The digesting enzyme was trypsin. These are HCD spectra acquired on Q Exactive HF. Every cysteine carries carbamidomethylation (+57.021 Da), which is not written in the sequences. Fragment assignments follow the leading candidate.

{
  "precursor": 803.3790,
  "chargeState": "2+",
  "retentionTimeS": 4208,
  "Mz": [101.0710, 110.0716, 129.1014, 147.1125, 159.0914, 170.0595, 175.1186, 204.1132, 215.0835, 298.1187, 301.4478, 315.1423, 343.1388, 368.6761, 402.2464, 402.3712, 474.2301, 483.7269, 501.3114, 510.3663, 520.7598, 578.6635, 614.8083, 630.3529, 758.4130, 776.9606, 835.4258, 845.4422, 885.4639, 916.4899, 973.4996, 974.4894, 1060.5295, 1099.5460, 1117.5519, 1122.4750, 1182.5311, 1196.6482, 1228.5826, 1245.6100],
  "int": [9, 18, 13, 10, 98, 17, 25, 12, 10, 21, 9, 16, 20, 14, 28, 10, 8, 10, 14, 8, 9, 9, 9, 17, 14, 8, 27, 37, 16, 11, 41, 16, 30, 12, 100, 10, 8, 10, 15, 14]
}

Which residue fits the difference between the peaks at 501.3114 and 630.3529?
Delta = 129.0415; match: glutamate (E) (residue mass 129.0426).

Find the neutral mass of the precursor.
1604.743 Da, which is the difference m/z − 1.00728 multiplied by 2.

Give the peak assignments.
  1117.5519 y12
  159.0914 imm(W)
  973.4996 y10
  845.4422 y8
  1060.5295 y11
  402.2464 y4
  175.1186 y1
  343.1388 b3-H2O
  630.3529 y6
  315.1423 int WQ
  1228.5826 y13-NH3
  501.3114 y5
  758.4130 y7
  1245.6100 y13
  1099.5460 y12-H2O
  101.0710 imm(Q)

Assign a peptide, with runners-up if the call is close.
SSWQGSGASQEVGGLR, probability 0.90

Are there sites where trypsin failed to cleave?
The peptide contains none.

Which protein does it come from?
Tankyrase 1-binding protein C-terminal domain-containing protein (A0A8D0XI32), residues 1095 to 1110; the same sequence is also encoded elsewhere (other genes: 10).